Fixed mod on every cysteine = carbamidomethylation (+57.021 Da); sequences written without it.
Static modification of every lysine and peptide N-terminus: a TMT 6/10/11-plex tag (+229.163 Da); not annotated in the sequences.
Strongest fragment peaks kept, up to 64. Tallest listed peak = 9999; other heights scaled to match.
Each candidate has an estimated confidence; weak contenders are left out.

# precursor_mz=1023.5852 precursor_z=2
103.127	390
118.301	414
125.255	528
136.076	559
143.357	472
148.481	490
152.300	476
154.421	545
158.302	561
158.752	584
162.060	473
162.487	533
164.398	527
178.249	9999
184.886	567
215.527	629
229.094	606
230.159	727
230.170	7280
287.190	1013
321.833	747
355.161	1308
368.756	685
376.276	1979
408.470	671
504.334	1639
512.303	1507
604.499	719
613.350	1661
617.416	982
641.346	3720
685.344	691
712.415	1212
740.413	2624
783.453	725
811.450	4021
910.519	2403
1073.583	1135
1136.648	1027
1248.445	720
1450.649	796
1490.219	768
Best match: GPQEVAVYVQELQK
Probability correct: 0.99
Chemical formula: C87[13C]8H154N20[15N]2O27
Theoretical neutral mass: 2045.1563 Da
Mass error: -0.2 ppm
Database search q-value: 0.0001
Protein match: Early endosome antigen 1 (EEA1, Q15075)
Taxon: Homo sapiens
Explained peaks: 230.170 -> cleaved tag, 811.450 -> b6+, 641.346 -> b4+, 740.413 -> b5+, 910.519 -> b7+, 376.276 -> y1+, 613.350 -> a4+, 504.334 -> y2+, 512.303 -> b3+, 355.161 -> int(PQE), 712.415 -> a5+, 1073.583 -> b8+, 1136.648 -> y7+, 287.190 -> b1+, 617.416 -> y3+, 783.453 -> a6+, 136.076 -> imm(Y)

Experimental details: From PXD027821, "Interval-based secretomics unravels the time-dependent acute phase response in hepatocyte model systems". The specimen is from Homo sapiens. Experimental condition: material: secretome (cell culture supernatant). Enzyme used for proteolysis: trypsin. Acquisition instrument: Q Exactive.